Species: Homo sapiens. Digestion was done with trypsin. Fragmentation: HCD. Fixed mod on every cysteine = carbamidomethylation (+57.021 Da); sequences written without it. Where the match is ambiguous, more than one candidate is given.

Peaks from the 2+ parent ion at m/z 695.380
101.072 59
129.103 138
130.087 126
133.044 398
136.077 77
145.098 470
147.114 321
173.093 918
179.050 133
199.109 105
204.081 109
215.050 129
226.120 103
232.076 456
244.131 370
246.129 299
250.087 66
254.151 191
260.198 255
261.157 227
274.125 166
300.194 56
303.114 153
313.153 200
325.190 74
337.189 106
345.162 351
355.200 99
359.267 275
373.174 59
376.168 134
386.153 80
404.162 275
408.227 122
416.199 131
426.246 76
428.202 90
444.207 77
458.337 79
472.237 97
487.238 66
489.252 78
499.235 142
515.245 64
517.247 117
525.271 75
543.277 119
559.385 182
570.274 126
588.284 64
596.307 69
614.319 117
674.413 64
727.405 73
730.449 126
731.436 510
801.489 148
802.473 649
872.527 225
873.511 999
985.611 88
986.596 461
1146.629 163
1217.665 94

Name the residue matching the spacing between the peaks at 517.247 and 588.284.
The spacing of 71.037 matches alanine (A), whose residue mass is 71.037.

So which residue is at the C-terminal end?
K, lysine.

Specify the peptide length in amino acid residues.
14 residues long.

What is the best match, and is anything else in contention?
TAACLAAGN[+0.9840]TVVIK
Probability correct: 99%

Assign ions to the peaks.
129.103 y1-H2O; 130.087 y1-NH3; 133.044 Imm-C(cam); 145.098 a2; 147.114 y1; 173.093 b2; 204.081 int. AC-CO; 226.120 b3-H2O; 232.076 int. AC; 244.131 b3; 246.129 int. CL-CO; 260.198 y2; 274.125 int. CL; 300.194 int. TVV; 303.114 int. AAC; 345.162 int. ACL; 359.267 y3; 373.174 int. GN[+0.9840]TV; 376.168 a4; 386.153 b4-H2O; 404.162 b4; 416.199 int. AACL; 458.337 y4; 489.252 a5; 499.235 b5-H2O; 517.247 b5; 559.385 y5; 570.274 b6-H2O; 588.284 b6; 674.413 y6; 731.436 y7; 802.473 y8; 873.511 y9; 986.596 y10; 1146.629 y11; 1217.665 y12